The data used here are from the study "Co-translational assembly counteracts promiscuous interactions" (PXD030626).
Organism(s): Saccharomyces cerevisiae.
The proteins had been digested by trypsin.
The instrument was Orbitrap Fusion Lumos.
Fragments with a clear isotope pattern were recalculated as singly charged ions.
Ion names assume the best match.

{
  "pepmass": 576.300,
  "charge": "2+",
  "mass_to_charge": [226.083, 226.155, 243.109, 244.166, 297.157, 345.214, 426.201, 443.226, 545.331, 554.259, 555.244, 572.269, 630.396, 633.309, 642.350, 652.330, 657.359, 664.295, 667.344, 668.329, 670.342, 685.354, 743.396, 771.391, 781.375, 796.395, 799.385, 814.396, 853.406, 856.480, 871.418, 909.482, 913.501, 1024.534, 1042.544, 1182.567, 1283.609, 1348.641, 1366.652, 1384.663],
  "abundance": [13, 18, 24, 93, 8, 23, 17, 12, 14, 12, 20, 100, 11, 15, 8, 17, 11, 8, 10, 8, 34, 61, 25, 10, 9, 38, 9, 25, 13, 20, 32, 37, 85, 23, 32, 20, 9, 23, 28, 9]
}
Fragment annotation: 345.214 y3 +PTK; 796.395 y7; 909.482 y8 +I; 243.109 b2 +NQ; 226.083 b2-17
Call: NQINEAHPTK
Confidence in the match: 50%
Runners-up: another sequence or form (50%)